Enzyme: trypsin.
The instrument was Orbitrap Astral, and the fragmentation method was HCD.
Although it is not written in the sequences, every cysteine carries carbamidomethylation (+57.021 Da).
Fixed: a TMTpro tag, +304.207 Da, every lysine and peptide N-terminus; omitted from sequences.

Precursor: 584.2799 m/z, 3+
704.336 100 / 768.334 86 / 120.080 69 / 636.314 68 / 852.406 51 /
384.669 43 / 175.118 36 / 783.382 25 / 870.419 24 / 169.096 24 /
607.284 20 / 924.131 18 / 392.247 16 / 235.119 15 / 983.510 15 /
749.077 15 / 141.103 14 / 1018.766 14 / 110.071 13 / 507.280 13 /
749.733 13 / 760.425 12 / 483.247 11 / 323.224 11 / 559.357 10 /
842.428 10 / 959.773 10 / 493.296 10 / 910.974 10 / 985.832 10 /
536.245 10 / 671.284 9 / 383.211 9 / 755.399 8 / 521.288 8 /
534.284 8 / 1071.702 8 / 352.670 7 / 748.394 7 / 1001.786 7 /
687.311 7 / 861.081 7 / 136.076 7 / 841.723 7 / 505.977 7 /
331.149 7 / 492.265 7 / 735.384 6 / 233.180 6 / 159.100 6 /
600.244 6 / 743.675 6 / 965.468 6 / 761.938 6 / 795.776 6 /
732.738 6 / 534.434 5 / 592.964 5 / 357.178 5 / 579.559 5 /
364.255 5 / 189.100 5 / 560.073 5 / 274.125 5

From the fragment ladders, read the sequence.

At charge 3+, a precursor m/z of 584.2799 gives a neutral mass of 1749.818 Da.

Here is the y series, read from the C-terminus and starting from water plus a proton (19.018):
y1 175.118: +156.100 = R
y ion 600.244: +425.126 = a stretch that the mass alone does not identify
y ion 671.284: +71.040 = A
y ion 768.334: +97.050 = P
Taking the last y ion from MH+ leaves 982.49 = a stretch that the mass alone does not identify

Reading from the N-terminal end, the b series starts at a proton (1.007):
b1 392.247: +391.240 = S with the terminal +304.21
b2 521.288: +129.041 = E
b3 636.314: +115.026 = D
b4 783.382: +147.068 = F
b5 870.419: +87.037 = S
b6 983.510: +113.091 = L/I

Combined: SEDFSLPA<gap 425.126>R. These steps give only the mass of each gap. Leu and Ile weigh the same, so both are written L.

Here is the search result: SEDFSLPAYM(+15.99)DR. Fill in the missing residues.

425.126: YM(+15.99)D, 425.126 by calculation
Its calculated mass is 1749.820 Da, and the precursor gives 1749.818.

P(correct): 0.99
Peak assignments:
  120.080 F immonium
  136.076 Y immonium
  141.103 int(PA-28)
  169.096 int(PA)
  175.118 y1
  352.670 y6-64^2
  364.255 a1
  384.669 y6^2
  392.247 b1
  493.296 a2
  521.288 b2
  536.245 y4-64
  600.244 y4
  607.284 y5-64
  636.314 b3
  671.284 y5
  704.336 y6-64
  768.334 y6
  783.382 b4
  852.406 b5-18
  870.419 b5
  983.510 b6